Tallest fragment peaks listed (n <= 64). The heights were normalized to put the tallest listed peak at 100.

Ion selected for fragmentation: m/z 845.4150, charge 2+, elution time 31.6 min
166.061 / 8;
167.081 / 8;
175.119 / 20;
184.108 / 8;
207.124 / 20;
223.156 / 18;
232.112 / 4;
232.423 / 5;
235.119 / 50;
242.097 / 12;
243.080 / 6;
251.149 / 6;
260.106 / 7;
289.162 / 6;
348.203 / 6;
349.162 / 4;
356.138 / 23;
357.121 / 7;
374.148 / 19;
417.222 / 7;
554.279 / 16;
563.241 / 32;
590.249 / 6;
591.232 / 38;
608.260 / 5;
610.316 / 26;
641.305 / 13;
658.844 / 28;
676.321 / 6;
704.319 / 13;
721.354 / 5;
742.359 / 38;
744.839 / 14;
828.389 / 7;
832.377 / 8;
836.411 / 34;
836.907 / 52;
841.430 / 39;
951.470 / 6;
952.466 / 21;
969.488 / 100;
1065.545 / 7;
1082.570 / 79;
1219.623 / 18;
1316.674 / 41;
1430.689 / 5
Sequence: QMNPHIQVTSHQNR [99%]
Modified residues: none
Explained intensity: 90%
Bond coverage: 12 of 13
Species: Equus caballus
Precursor neutral mass: 1688.815 Da
Annotated peaks: 175.12 y1 | 207.12 PH-CO internal | 223.16 HI-CO internal | 232.11 a2 | 235.12 PH internal | 242.10 b2-H2O | 243.08 b2-NH3 | 251.15 HI internal | 260.11 b2 | 289.16 y2 | 348.20 PHI internal | 349.16 NPH internal | 356.14 b3-H2O | 357.12 b3-NH3 | 374.15 b3 | 417.22 y3 | 554.28 y4 | 590.25 b5-H2O | 591.23 b5-NH3 | 608.26 b5 | 610.32 y10++ | 641.31 y5 | 658.84 y11++ | 704.32 b6-NH3 | 721.35 b6 | 742.36 y6 | 832.38 b7-NH3 | 836.41 precursor-H2O++ | 836.91 precursor-NH3++ | 841.43 y7 | 951.47 y8-H2O | 952.47 y8-NH3 | 969.49 y8 | 1065.55 y9-NH3 | 1082.57 y9 | 1219.62 y10 | 1316.67 y11

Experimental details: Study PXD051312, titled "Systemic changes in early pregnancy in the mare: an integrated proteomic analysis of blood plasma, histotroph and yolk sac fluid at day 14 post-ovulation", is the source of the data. The sample originates from Equus caballus. The digesting enzyme was trypsin. The fragments were produced by HCD.